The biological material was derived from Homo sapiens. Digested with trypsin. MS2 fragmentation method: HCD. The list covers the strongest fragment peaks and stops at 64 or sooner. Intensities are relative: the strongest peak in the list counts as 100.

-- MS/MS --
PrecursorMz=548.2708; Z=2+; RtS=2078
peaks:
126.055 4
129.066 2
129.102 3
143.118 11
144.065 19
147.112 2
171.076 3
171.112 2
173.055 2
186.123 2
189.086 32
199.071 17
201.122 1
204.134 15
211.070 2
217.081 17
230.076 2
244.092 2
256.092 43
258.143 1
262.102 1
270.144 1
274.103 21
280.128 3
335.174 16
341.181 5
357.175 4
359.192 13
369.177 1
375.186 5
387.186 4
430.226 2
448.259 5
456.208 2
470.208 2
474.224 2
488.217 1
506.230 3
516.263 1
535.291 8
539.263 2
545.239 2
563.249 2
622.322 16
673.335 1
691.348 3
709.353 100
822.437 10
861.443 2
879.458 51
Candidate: DTGISSSLMGK [99%]
Modified residues: none
Mass error: -0.7 ppm
Share of listed intensity explained: 87%
From protein: Alpha-protein kinase 1 (ALPK1, Q96QP1)
Protein positions: 515-525
Taxon: Homo sapiens
Measured neutral mass: 1094.527 Da
Annotated peaks:
129.102 y1-H2O
143.118 GI-CO internal
147.112 y1
171.112 GI internal
186.123 y2-H2O
189.086 a2
199.071 b2-H2O
201.122 IS internal
204.134 y2
217.081 b2
244.092 SSS-H2O internal
256.092 b3-H2O
258.143 GIS internal
262.102 SSS internal
274.103 b3
335.174 y3
359.192 a4
369.177 b4-H2O
375.186 ISSS internal
387.186 b4
448.259 y4
456.208 b5-H2O
535.291 y5
539.263 prec-H2O++
622.322 y6
691.348 y7-H2O
709.353 y7
822.437 y8
861.443 y9-H2O
879.458 y9